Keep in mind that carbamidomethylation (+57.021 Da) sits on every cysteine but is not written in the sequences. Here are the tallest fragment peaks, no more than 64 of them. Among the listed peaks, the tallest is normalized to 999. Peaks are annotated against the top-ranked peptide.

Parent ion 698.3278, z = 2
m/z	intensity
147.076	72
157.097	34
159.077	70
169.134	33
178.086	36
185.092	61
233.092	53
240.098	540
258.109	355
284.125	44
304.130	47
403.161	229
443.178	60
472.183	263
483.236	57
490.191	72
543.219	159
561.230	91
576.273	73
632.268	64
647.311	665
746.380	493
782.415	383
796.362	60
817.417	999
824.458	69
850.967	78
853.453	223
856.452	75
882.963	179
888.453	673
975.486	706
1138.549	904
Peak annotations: 147.076 is y2, 576.273 is y6, 647.311 is y7, 746.380 is y8, 817.417 is y9, 888.453 is y10, 975.486 is y11, 1138.549 is y12, 258.109 is b2, 240.098 is b2-H2O, 403.161 is b3-H2O, 490.191 is b4-H2O, 561.230 is b5-H2O, 632.268 is b6-H2O, 159.077 is int SA
Likeliest peptide: EQYSAAVARGESAG
How sure: near certain, 99%
Modified residues: none; Calculated monoisotopic mass: 1394.6426 Da; Precursor error: -1.1 ppm; Protein: Inter-alpha-trypsin inhibitor heavy chain H4 (ITIH4, Q3T052); Location: 104-117; Observed mass: 1394.641 Da

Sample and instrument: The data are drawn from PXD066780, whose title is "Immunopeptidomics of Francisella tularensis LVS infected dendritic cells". The spectra come from peptides that were not subjected to protease digestion. Run on Q Exactive.